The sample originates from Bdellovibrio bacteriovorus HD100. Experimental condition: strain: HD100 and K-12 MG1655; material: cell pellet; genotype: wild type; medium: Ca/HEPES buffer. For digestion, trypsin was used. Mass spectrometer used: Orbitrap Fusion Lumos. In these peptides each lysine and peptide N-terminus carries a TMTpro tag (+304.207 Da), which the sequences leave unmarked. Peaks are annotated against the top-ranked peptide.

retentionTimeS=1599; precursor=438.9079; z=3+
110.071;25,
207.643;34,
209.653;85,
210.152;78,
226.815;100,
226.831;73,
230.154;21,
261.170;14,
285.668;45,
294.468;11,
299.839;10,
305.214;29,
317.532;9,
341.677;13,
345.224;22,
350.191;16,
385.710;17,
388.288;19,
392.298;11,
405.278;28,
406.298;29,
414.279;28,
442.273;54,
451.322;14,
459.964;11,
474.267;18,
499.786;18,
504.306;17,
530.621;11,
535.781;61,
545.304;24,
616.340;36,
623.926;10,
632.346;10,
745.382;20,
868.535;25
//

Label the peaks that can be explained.
110.071 [imm(H)], 285.668 [b2²⁺], 305.214 [cleaved tag], 341.677 [b3-NH3²⁺], 345.224 [y3], 350.191 [b3²⁺], 385.710 [b4²⁺], 414.279 [a1], 442.273 [b1], 474.267 [y4], 545.304 [y5], 616.340 [y6], 745.382 [y7]

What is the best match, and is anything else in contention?
HQEAAEGLR
ID confidence: firm

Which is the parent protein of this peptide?
Threonine--tRNA ligase (thrS, Q6MM39), residues 332 to 340.

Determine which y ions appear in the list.
y3, y4, y5, y6 and y7.

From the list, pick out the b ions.
b1, b2, b3 and b4.

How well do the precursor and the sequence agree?
That is an error of +0.5 ppm, since the calculated m/z is 438.9077.